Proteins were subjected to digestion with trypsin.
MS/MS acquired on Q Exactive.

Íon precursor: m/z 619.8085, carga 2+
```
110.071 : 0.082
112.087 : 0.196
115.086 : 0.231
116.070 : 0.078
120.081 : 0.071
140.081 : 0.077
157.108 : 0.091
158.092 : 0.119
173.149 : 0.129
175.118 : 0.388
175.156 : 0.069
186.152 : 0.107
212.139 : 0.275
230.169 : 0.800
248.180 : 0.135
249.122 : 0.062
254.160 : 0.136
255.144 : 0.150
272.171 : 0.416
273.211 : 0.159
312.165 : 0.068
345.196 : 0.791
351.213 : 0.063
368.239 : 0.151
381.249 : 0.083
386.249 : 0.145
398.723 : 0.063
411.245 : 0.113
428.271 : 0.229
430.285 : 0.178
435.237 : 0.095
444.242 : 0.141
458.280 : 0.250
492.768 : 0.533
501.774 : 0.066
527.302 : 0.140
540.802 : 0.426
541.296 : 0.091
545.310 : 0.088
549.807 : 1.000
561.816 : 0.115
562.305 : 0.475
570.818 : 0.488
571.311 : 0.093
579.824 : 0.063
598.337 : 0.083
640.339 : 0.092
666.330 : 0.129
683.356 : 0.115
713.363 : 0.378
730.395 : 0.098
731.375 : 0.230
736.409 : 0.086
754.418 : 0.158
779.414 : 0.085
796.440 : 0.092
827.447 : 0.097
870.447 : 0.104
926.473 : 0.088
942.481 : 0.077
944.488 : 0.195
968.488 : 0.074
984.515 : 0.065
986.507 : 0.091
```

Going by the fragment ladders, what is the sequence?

With m/z 619.8085 and charge 2+, the precursor has a neutral mass of 1237.602 Da.

Reading the y ions from the C-terminus, with water plus a proton (19.018) as the start:
y1 175.118: +156.100 = R
y2 272.171: +97.053 = P
y3 428.271: +156.100 = R
Final y -> MH+: 810.34 = an unassigned stretch

b series from the N-terminal end, starting value H+ (1.007):
b1 345.196: +344.189 = D with the terminal +229.16
b2 458.280: +113.084 = L/I

From b 458.280, y 428.271 and the neutral mass: 353.07 = an unassigned stretch

What the steps support is [+229.1629]-DL[353.07]RPR; they leave the rest open. L = Leu or Ile.

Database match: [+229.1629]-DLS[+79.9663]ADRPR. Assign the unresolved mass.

The gap of 353.07 is S[+79.9663]AD, calculated 353.062.
Peptide mass: 1237.602 Da (calculated).

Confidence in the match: 99%
Assigned peaks: 175.118 -> y1; 272.171 -> y2; 428.271 -> y3; 345.196 -> b1; 458.280 -> b2; 157.108 -> y1-H2O; 158.092 -> y1-NH3; 254.160 -> y2-H2O; 255.144 -> y2-NH3; 411.245 -> y3-NH3; 683.356 -> y6-H3PO4; 796.440 -> y7-H3PO4; 398.723 -> y7-H3PO4 2+; 527.302 -> b3-H3PO4; 598.337 -> b4-H3PO4; 713.363 -> b5-H3PO4; 435.237 -> b6-H3PO4 2+; 430.285 -> a2; 570.818 -> prec-H3PO4 2+; 112.087 -> imm R-NH3; 230.169 -> whole tag